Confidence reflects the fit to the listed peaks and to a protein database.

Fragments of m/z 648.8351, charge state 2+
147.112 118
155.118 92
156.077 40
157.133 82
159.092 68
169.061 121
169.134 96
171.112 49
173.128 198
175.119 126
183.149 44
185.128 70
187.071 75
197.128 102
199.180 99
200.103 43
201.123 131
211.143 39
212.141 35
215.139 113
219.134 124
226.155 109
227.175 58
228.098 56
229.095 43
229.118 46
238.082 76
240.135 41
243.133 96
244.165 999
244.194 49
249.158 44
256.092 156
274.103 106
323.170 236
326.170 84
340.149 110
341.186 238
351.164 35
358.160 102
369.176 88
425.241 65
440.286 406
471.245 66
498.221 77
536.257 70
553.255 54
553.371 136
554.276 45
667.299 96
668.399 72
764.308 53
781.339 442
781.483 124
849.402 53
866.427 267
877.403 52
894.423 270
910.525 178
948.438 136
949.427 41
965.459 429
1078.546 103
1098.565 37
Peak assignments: 219.134 [y2 +LS]; 229.095 [b3 +NGG]; 536.257 [b6 +LGH]; 667.299 [b7 +M]; 781.339 [b8 +N]; 894.423 [b9 +I]; 965.459 [b10 +A]; 1078.546 [b11 +L]; 201.123 [y2-H2O]; 764.308 [b8-NH3]; 877.403 [b9-NH3]; 948.438 [b10-NH3]; 866.427 [a9]
Putative peptide: NGGLGHMNIALLS
Confidence: good
Elemental formula: C55H93N17O17S
Share of listed intensity explained: 28%
Cleavages seen: 7 of 12
From protein: Thioredoxin-dependent peroxide reductase, mitochondrial (PRDX3, P30048)
Protein positions: 150-162
Peptide ends: one end was not made by the enzyme

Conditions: The origin of the sample is Homo sapiens. Experimental condition: material: cells; extract: streptavidin pull-down of biotinylated proteins. Digestion was done with trypsin. Spectrometer: Q Exactive HF. Multiply charged fragments may be listed at their singly charged m/z, since the data were charge-deconvoluted.